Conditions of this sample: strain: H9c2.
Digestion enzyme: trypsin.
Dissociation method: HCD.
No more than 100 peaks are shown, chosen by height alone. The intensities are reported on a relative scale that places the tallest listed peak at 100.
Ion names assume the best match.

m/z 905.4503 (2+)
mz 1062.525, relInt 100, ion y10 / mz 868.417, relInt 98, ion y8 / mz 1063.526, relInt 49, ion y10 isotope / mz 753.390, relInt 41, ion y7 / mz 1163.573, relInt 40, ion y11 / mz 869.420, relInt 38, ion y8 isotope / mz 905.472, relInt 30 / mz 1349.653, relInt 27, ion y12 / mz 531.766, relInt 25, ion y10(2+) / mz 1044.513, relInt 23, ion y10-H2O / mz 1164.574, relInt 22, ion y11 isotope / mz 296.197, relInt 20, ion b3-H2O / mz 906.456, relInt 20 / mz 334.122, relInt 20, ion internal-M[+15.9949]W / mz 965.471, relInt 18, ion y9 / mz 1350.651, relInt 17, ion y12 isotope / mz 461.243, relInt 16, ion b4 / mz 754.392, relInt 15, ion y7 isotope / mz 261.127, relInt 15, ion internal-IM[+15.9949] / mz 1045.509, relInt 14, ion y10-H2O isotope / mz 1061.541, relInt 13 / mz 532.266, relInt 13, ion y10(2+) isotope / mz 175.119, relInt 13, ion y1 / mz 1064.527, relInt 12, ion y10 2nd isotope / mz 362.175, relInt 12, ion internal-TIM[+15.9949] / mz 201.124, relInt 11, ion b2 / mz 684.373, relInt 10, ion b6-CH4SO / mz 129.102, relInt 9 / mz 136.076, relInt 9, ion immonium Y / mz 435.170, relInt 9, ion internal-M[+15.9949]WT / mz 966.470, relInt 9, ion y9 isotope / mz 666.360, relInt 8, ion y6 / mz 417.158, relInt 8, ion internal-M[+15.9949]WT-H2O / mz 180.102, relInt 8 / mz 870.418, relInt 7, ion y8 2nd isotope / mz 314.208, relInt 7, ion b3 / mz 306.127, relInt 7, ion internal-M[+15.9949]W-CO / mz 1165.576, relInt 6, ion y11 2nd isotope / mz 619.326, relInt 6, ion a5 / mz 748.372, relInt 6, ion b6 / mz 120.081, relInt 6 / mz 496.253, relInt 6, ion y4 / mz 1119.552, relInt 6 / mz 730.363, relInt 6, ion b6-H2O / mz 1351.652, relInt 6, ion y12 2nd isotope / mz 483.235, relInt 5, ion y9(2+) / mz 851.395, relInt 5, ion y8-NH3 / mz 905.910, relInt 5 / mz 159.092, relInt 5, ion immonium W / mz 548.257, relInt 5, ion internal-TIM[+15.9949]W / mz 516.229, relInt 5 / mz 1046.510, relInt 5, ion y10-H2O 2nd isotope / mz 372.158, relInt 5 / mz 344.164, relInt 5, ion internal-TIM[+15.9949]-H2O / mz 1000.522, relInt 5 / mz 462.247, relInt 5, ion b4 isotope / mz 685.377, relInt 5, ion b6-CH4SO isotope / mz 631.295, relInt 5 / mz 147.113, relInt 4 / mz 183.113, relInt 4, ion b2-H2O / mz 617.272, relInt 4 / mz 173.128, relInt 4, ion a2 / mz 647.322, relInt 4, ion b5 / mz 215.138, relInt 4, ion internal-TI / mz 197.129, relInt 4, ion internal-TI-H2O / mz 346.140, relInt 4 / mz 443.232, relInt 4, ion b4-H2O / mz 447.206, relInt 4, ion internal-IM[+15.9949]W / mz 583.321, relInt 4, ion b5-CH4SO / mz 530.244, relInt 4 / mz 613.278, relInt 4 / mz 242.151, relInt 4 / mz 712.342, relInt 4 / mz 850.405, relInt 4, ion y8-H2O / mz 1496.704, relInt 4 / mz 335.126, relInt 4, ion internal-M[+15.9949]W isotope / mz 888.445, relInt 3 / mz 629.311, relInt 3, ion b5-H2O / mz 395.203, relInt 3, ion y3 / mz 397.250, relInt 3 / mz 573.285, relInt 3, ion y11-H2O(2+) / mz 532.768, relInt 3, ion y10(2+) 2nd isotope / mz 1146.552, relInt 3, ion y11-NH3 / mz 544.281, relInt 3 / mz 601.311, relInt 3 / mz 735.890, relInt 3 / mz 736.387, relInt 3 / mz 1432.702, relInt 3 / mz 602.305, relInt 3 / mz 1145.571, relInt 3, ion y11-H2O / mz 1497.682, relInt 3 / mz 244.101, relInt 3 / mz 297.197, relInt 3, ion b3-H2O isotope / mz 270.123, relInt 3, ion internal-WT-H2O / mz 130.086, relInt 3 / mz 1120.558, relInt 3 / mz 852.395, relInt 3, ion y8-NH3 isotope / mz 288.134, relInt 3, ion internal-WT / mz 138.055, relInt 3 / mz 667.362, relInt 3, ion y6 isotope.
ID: VTIM[+15.9949]WTPPN[+0.9840]SAVTGYR - 0.99
Modifications: oxidation on M4 and deamidation on N9; Elemental formula: C81H124N20O25S; Mass error: +5.1 ppm; Measured neutral mass: 1808.886 Da; Residues whose order the peaks leave open: V1-T2, A11-V12, G14-Y15